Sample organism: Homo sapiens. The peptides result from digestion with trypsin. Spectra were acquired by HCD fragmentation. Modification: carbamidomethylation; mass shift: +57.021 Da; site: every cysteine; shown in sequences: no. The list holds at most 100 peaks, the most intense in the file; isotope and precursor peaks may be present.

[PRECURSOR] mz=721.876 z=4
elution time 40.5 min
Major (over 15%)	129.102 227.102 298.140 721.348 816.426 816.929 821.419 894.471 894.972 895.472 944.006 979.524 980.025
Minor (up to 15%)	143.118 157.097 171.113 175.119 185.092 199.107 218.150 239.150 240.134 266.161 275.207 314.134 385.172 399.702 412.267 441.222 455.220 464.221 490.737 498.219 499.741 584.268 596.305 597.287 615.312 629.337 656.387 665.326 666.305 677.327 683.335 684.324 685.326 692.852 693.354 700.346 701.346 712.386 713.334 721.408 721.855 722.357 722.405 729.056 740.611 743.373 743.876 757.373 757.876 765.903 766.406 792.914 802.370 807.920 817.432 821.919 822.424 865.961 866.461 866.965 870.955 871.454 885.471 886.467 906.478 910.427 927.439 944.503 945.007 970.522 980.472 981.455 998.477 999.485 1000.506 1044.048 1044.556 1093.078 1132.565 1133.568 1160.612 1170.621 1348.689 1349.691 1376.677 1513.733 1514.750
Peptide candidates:
#1 QKEEVSPEAVGVTSQRPVFCPFHKK - 99%
Mods: only the fixed ones | Theoretical neutral mass: 2883.4701 Da | Bond coverage: 11 of 24 | Protein's organism: Homo sapiens | Order not shown by the fragments: Q1-S6, V12-T13, S14-F19, P21-F22
Fragment matches: {"894.471": "y15^2", "894.972": "y15^2 M+1", "816.426": "y6", "895.472": "y15^2 M+2", "129.102": "y1-H2O", "979.524": "y17^2", "227.102": "int(PE)", "980.025": "y17^2 M+1", "298.140": "int(PEA)", "944.006": "y16^2", "944.503": "y16^2 M+1", "275.207": "y2", "683.335": "b6-H2O", "266.161": "int(HK)", "865.961": "y14^2", "866.461": "y14^2 M+1", "998.477": "b9", "885.471": "y15-H2O^2", "765.903": "y12^2", "701.346": "b6", "656.387": "y5", "766.406": "y12^2 M+1", "945.007": "y16^2 M+2", "499.741": "b9^2", "981.455": "b9-NH3", "464.221": "b8^2", "199.107": "int(PE-CO)", "412.267": "y3", "980.472": "b9-H2O", "684.324": "b6-NH3", "817.432": "y6 M+1", "240.134": "b2-NH3", "157.097": "int(VG)", "866.965": "y14^2 M+2", "596.305": "b5-H2O", "490.737": "b9-H2O^2", "999.485": "b9 M+1", "807.920": "y13-NH3^2", "239.150": "b2-H2O", "385.172": "int(SPEA)", "1044.048": "y18^2", "1044.556": "y18^2 M+1", "314.134": "int(SPE)", "498.219": "b4-NH3", "685.326": "b6-NH3 M+1", "455.220": "b8-H2O^2", "597.287": "b5-NH3", "970.522": "y17-H2O^2", "927.439": "b8", "185.092": "b3-NH3^2", "399.702": "b7^2", "171.113": "int(AV)", "143.118": "int(AV-CO)"}